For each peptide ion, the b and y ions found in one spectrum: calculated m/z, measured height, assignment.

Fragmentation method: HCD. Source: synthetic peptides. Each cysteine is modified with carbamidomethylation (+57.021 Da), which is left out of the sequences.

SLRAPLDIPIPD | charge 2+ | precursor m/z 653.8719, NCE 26
{"mz": 201.123, "i": 3}[b2] {"mz": 231.098, "i": 999}[y2] {"mz": 344.182, "i": 6}[y3] {"mz": 357.224, "i": 5}[b3] {"mz": 377.216, "i": 7}[b7^2]
{"mz": 428.262, "i": 5}[b4] {"mz": 433.758, "i": 46}[b8^2] {"mz": 441.234, "i": 59}[y4] {"mz": 482.285, "i": 182}[b9^2] {"mz": 525.314, "i": 2}[b5]
{"mz": 538.827, "i": 13}[b10^2] {"mz": 554.318, "i": 5}[y5] {"mz": 587.353, "i": 6}[b11^2] {"mz": 638.398, "i": 6}[b6] {"mz": 753.425, "i": 143}[b7]
{"mz": 866.509, "i": 307}[b8] {"mz": 879.482, "i": 2}[y8] {"mz": 963.562, "i": 14}[b9] {"mz": 1076.646, "i": 785}[b10]

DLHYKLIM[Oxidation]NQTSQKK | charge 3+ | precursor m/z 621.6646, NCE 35
{"mz": 147.113, "i": 744}[y1] {"mz": 229.118, "i": 108}[b2] {"mz": 275.208, "i": 357}[y2] {"mz": 366.177, "i": 999}[b3] {"mz": 385.713, "i": 85}[b6^2]
{"mz": 403.266, "i": 75}[y3] {"mz": 417.227, "i": 36}[y7^2] {"mz": 442.255, "i": 52}[b7^2] {"mz": 490.298, "i": 304}[y4] {"mz": 490.745, "i": 196}[y8^2]
{"mz": 515.773, "i": 105}[b8^2] {"mz": 529.241, "i": 202}[b4] {"mz": 547.287, "i": 45}[y9^2] {"mz": 572.795, "i": 69}[b9^2] {"mz": 591.346, "i": 592}[y5]
{"mz": 603.829, "i": 71}[y10^2] {"mz": 657.336, "i": 222}[b5] {"mz": 667.877, "i": 180}[y11^2] {"mz": 719.405, "i": 189}[y6] {"mz": 749.408, "i": 444}[y12^2]
{"mz": 770.420, "i": 318}[b6] {"mz": 817.938, "i": 244}[y13^2] {"mz": 833.448, "i": 337}[y7] {"mz": 883.504, "i": 164}[b7] {"mz": 980.483, "i": 170}[y8]
{"mz": 1030.539, "i": 91}[b8]

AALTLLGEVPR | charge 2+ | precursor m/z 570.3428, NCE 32
{"mz": 143.081, "i": 76}[b2] {"mz": 175.119, "i": 28}[y1] {"mz": 256.166, "i": 123}[b3] {"mz": 272.172, "i": 145}[y2] {"mz": 335.698, "i": 8}[y6^2]
{"mz": 357.213, "i": 187}[b4] {"mz": 371.240, "i": 145}[y3] {"mz": 392.240, "i": 7}[y7^2] {"mz": 442.764, "i": 4}[y8^2] {"mz": 470.297, "i": 98}[b5]
{"mz": 499.306, "i": 2}[y9^2] {"mz": 500.283, "i": 86}[y4] {"mz": 557.304, "i": 999}[y5] {"mz": 583.381, "i": 20}[b6] {"mz": 640.403, "i": 4}[b7]
{"mz": 670.388, "i": 823}[y6] {"mz": 769.445, "i": 4}[b8] {"mz": 783.472, "i": 373}[y7] {"mz": 868.514, "i": 1}[b9] {"mz": 884.520, "i": 367}[y8]
{"mz": 997.604, "i": 60}[y9] {"mz": 1068.641, "i": 4}[y10]

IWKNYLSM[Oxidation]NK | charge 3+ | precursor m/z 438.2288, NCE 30
{"mz": 147.113, "i": 95}[y1] {"mz": 261.156, "i": 245}[y2] {"mz": 300.171, "i": 93}[b2] {"mz": 408.191, "i": 157}[y3] {"mz": 495.223, "i": 999}[y4]
{"mz": 507.258, "i": 412}[y8^2] {"mz": 542.309, "i": 69}[b4] {"mz": 600.298, "i": 394}[y9^2] {"mz": 608.307, "i": 263}[y5] {"mz": 705.372, "i": 171}[b5]
{"mz": 771.371, "i": 242}[y6] {"mz": 885.413, "i": 705}[y7] {"mz": 1013.508, "i": 81}[y8]

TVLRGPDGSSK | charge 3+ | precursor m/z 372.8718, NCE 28
{"mz": 147.113, "i": 80}[y1] {"mz": 201.123, "i": 74}[b2] {"mz": 234.145, "i": 45}[y2] {"mz": 321.177, "i": 17}[y3] {"mz": 378.198, "i": 80}[y4]
{"mz": 402.204, "i": 53}[y8^2] {"mz": 458.746, "i": 999}[y9^2] {"mz": 508.280, "i": 230}[y10^2] {"mz": 647.299, "i": 15}[y7]

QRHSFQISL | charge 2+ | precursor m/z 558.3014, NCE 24
{"mz": 132.102, "i": 66}[y1] {"mz": 219.134, "i": 337}[y2] {"mz": 285.167, "i": 80}[b2] {"mz": 328.667, "i": 23}[b5^2] {"mz": 332.218, "i": 119}[y3]
{"mz": 392.696, "i": 977}[b6^2] {"mz": 422.226, "i": 48}[b3] {"mz": 449.238, "i": 999}[b7^2] {"mz": 460.277, "i": 50}[y4] {"mz": 492.754, "i": 747}[b8^2]
{"mz": 509.258, "i": 57}[b4] {"mz": 656.326, "i": 156}[b5] {"mz": 784.385, "i": 399}[b6] {"mz": 831.436, "i": 80}[y7] {"mz": 897.469, "i": 232}[b7]

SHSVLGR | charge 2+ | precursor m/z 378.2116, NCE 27
{"mz": 175.119, "i": 36}[y1] {"mz": 225.098, "i": 606}[b2] {"mz": 232.140, "i": 30}[y2] {"mz": 312.130, "i": 61}[b3] {"mz": 334.696, "i": 233}[y6^2]
{"mz": 345.224, "i": 76}[y3] {"mz": 411.199, "i": 12}[b4] {"mz": 444.293, "i": 188}[y4] {"mz": 524.283, "i": 6}[b5] {"mz": 531.325, "i": 999}[y5]
{"mz": 581.304, "i": 5}[b6] {"mz": 668.384, "i": 7}[y6]

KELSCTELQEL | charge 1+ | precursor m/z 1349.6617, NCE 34
{"mz": 132.102, "i": 31}[y1] {"mz": 258.145, "i": 115}[b2] {"mz": 371.229, "i": 181}[b3] {"mz": 389.203, "i": 69}[y3] {"mz": 458.261, "i": 162}[b4]
{"mz": 502.287, "i": 35}[y4] {"mz": 618.292, "i": 222}[b5] {"mz": 719.339, "i": 342}[b6] {"mz": 848.382, "i": 999}[b7] {"mz": 961.466, "i": 841}[b8]
{"mz": 1089.525, "i": 574}[b9] {"mz": 1218.567, "i": 369}[b10]

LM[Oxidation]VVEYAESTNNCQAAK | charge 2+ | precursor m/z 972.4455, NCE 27
{"mz": 261.127, "i": 999}[b2] {"mz": 289.187, "i": 207}[y3] {"mz": 360.195, "i": 992}[b3] {"mz": 459.264, "i": 431}[b4] {"mz": 588.306, "i": 244}[b5]
{"mz": 751.370, "i": 239}[b6] {"mz": 822.407, "i": 219}[b7] {"mz": 906.410, "i": 316}[y8] {"mz": 993.442, "i": 644}[y9] {"mz": 1122.484, "i": 619}[y10]
{"mz": 1193.521, "i": 899}[y11] {"mz": 1356.585, "i": 840}[y12] {"mz": 1485.627, "i": 583}[y13] {"mz": 1584.696, "i": 397}[y14] {"mz": 1683.764, "i": 178}[y15]

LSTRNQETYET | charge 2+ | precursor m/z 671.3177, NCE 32
{"mz": 120.066, "i": 208}[y1] {"mz": 201.123, "i": 152}[b2] {"mz": 249.108, "i": 97}[y2] {"mz": 415.212, "i": 148}[b7^2] {"mz": 458.272, "i": 77}[b4]
{"mz": 465.736, "i": 234}[b8^2] {"mz": 547.267, "i": 47}[b9^2] {"mz": 572.315, "i": 73}[b5] {"mz": 700.374, "i": 214}[b6] {"mz": 829.416, "i": 766}[b7]
{"mz": 930.464, "i": 999}[b8] {"mz": 1093.527, "i": 859}[b9] {"mz": 1141.512, "i": 121}[y9] {"mz": 1222.570, "i": 118}[b10] {"mz": 1228.544, "i": 68}[y10]

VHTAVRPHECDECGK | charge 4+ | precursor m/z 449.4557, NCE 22
{"mz": 147.113, "i": 12}[y1] {"mz": 204.134, "i": 44}[y2] {"mz": 237.135, "i": 242}[b2] {"mz": 300.172, "i": 32}[b8^3] {"mz": 338.182, "i": 10}[b3]
{"mz": 343.186, "i": 77}[b9^3] {"mz": 364.165, "i": 93}[y3] {"mz": 384.636, "i": 39}[y6^2] {"mz": 396.529, "i": 62}[b10^3] {"mz": 434.872, "i": 93}[b11^3]
{"mz": 477.886, "i": 41}[b12^3] {"mz": 486.547, "i": 34}[y12^3] {"mz": 493.208, "i": 79}[y4] {"mz": 520.229, "i": 999}[y13^3] {"mz": 565.916, "i": 775}[y14^3]
{"mz": 608.234, "i": 148}[y5] {"mz": 651.804, "i": 9}[b11^2] {"mz": 693.798, "i": 31}[y11^2] {"mz": 716.325, "i": 42}[b12^2] {"mz": 729.317, "i": 13}[y12^2]
{"mz": 768.265, "i": 82}[y6] {"mz": 779.840, "i": 37}[y13^2] {"mz": 897.308, "i": 31}[y7]

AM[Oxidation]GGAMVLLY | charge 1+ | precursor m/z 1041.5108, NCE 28
{"mz": 219.080, "i": 38}[b2] {"mz": 276.101, "i": 55}[b3] {"mz": 295.165, "i": 23}[y2] {"mz": 333.123, "i": 148}[b4] {"mz": 404.160, "i": 39}[b5]
{"mz": 408.249, "i": 15}[y3] {"mz": 535.200, "i": 489}[b6] {"mz": 634.269, "i": 973}[b7] {"mz": 747.353, "i": 999}[b8] {"mz": 860.437, "i": 487}[b9]